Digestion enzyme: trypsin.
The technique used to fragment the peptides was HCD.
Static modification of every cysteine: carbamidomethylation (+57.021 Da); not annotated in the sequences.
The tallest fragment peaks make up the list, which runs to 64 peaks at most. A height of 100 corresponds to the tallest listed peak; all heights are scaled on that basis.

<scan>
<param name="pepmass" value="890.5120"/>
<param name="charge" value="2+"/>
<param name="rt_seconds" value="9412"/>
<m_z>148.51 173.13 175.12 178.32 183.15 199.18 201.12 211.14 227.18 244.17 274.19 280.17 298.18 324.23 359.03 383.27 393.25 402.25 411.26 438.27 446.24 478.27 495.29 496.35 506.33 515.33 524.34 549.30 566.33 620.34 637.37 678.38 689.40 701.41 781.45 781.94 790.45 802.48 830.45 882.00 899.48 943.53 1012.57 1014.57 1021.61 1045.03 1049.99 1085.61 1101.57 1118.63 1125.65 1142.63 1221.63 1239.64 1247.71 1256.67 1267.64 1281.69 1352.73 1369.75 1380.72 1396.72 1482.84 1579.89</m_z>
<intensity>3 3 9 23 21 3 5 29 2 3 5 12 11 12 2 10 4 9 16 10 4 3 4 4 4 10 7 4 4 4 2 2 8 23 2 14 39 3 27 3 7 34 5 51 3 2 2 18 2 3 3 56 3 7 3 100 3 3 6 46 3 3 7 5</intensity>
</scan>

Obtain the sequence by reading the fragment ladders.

The precursor at m/z 890.5120, charge 2+, has a neutral mass of 1779.009 Da.

The y series is read from the C-terminus and starts from water plus a proton (19.018):
y1 175.12: +156.10 = R
y2 274.19: +99.07 = V
y3 402.25: +128.06 = Q
y4 515.33: +113.08 = L/I
y5 701.41: +186.08 = W
y6 830.45: +129.04 = E
y7 943.53: +113.08 = L/I
y8 1014.57: +71.04 = A
y9 1085.61: +71.04 = A
y10 1142.63: +57.02 = G
y11 1256.67: +114.04 = N
y12 1369.75: +113.08 = L/I
y13 1482.84: +113.09 = L/I
y14 1579.89: +97.05 = P
Taking the last y ion from MH+ leaves 200.13 = a gap that may be L/I + S, or T + V (this step gives no order)

We read the b series from the N-terminus, starting from a proton (1.007):
b2 201.12: +200.11 = a gap that may be L/I + S, or T + V (this step gives no order)
b3 298.18: +97.06 = P
b4 411.26: +113.08 = L/I
b5 524.34: +113.08 = L/I

These steps get as far as <gap 200.11>PLLNGAALEWLQVR, leaving the gaps open. Each L may be isoleucine.

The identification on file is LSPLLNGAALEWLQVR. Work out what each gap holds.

200.11 = LS (calculated 200.116)
Calculated mass 1779.004 Da; observed 1779.009 Da.

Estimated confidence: 99%
Fragment matches:
mz,ion
173.13,a2
175.12,y1
183.15,PL-CO internal
199.18,LL-CO internal
201.12,b2
211.14,PL internal
227.18,LL internal
274.19,y2
280.17,b3-H2O
298.18,b3
324.23,PLL internal
383.27,a4
393.25,b4-H2O
402.25,y3
411.26,b4
438.27,PLLN internal
495.29,PLLNG internal
496.35,a5
506.33,b5-H2O
515.33,y4
524.34,b5
566.33,PLLNGA internal
678.38,b7-NH3
701.41,y5
781.45,y14-H2O^2
781.94,y14-NH3^2
790.45,y14^2
830.45,y6
882.00,p-NH3^2
943.53,y7
1014.57,y8
1085.61,y9
1142.63,y10
1239.64,y11-NH3
1256.67,y11
1352.73,y12-NH3
1369.75,y12
1482.84,y13
1579.89,y14